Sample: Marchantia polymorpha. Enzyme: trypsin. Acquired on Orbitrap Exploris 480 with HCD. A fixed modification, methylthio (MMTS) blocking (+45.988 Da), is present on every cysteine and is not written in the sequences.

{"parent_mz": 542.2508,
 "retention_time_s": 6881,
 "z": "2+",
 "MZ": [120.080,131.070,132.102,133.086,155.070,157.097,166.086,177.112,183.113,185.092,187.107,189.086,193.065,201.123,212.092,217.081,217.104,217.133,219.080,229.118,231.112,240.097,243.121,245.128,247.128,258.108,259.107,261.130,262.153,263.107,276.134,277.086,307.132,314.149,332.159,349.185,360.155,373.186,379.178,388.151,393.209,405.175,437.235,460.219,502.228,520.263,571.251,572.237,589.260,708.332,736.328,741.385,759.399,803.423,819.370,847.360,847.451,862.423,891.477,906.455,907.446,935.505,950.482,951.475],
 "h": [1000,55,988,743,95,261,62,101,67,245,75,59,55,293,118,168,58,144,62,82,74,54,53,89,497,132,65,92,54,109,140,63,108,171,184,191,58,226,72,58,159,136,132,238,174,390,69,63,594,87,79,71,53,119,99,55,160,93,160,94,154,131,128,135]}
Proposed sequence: SPFQEFTDL
Certainty: confident
PTMs: none
Elemental formula: C50H70N10O17
Precursor mass error: -4.6 ppm
Intensity explained: 55%
Bond coverage: 7 of 8
Termini: one end was not made by the enzyme
Explained peaks:
132.102 → y1 +L
247.128 → y2 +D
185.092 → b2 +SP
332.159 → b3 +F
460.219 → b4 +Q
589.260 → b5 +E
736.328 → b6 +F
229.118 → y2-H2O
314.149 → b3-H2O
571.251 → b5-H2O
572.237 → b5-NH3
819.370 → b7-H2O
157.097 → a2
708.332 → a6
189.086 → internal-TD-CO
217.081 → internal-TD
217.133 → internal-PF-CO
240.097 → internal-QE-H2O
245.128 → internal-PF
258.108 → internal-QE
276.134 → internal-FQ
373.186 → internal-PFQ
405.175 → internal-FQE
502.228 → internal-PFQE
120.080 → Imm-F